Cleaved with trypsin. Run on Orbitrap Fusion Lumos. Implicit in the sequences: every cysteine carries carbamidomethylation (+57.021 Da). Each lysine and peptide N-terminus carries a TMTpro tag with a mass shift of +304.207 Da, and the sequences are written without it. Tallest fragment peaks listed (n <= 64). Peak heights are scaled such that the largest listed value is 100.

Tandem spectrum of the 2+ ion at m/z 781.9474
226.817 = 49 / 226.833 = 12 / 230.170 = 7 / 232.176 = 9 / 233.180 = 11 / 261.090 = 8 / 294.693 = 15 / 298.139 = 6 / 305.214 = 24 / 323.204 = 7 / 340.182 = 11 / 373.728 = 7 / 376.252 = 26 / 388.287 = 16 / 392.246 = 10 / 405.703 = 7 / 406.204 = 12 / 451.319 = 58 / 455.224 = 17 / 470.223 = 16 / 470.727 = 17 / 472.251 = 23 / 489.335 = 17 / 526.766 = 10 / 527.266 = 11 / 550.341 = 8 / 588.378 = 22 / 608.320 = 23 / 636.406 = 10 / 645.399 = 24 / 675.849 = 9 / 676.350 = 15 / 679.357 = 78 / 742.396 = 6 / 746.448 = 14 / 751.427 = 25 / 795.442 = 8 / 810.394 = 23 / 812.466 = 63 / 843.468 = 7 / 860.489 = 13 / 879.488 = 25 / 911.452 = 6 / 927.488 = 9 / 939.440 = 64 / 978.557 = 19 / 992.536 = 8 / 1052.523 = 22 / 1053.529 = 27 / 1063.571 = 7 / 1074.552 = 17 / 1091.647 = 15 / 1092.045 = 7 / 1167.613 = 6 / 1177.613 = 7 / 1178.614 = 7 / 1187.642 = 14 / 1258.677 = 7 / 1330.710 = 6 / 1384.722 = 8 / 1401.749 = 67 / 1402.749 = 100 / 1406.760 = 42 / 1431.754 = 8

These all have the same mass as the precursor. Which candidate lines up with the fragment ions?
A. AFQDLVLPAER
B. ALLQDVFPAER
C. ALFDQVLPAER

C fits best. A count of matched b and y ions gives 6 for A, 6 for B and 12 for C.

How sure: 99%
Assignments: internal PAE (298.139) | cleaved tag (305.214) | b1 (376.252) | y4-17 (455.224) | y4 (472.251) | b2 (489.335) | b3 (636.406) | b4 (751.427) | y7-17 (795.442) | y7 (812.466) | b5 (879.488) | y8 (927.488) | b6 (978.557) | y9 (1074.552) | b7 (1091.647) | y10 (1187.642)
Probably co-isolated: SSEAMELLNAMNTGHK (3+), giving y1 (451.319) | y2 (588.378) | b3 (608.320) | y3 (645.399) | b4 (679.357) | y4 (746.448) | b5 (810.394) | y5 (860.489) | b6 (939.440) | b7 (1052.523)